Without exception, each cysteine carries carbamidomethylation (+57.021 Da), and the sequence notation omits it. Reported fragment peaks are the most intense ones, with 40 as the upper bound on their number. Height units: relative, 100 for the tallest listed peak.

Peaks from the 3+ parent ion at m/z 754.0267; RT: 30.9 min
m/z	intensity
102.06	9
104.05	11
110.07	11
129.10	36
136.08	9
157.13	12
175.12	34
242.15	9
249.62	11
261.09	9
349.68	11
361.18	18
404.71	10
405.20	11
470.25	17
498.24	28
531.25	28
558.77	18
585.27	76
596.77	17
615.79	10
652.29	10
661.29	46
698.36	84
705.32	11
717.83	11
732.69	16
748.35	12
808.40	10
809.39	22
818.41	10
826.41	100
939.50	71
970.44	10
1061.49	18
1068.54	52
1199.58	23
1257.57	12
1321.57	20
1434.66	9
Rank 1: KKM(ox)EGDLNEMEIQLSHAN(deam)R
Match probability: 95%
PTMs: oxidation on M3 and deamidation on N18; Elemental formula: C92H154N28O34S2; Calculated mass: 2259.0624 Da; Matched intensity: 93%; Precursor neutral mass: 2259.058 Da
Identified fragments:
y7: 826.41
y6: 698.36
y5: 585.27
y8: 939.50
y9: 1068.54
b11^2: 661.29
b2^2: 129.10
y1: 175.12
y4: 498.24
b9^2: 531.25
y10: 1199.58
y7-NH3: 809.39
b11: 1321.57
b9: 1061.49
y3: 361.18
y8^2: 470.25
b10^2: 596.77
prec-CH4SO^3: 732.69
b11-CH4SO: 1257.57
prec-NH3^3: 748.35
M immonium: 104.05
y7-NH3^2: 405.20
y6^2: 349.68
b6: 705.32
b12^2: 717.83
y4^2: 249.62
H immonium: 110.07
y7-H2O^2: 404.71
y7-H2O: 808.40
b7: 818.41
b12: 1434.66
int. EM: 261.09
E immonium: 102.06
int. IQ: 242.15

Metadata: Species: Homo sapiens. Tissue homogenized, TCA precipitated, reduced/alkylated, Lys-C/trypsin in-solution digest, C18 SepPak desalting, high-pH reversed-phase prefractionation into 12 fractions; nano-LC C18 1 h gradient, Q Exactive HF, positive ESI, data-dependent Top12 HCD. Sample details: material: right atrium biopsy; clinical group: mitral valve regurgitation; fraction: 12. Digestion of the proteins employed trypsin. Frag. method: HCD.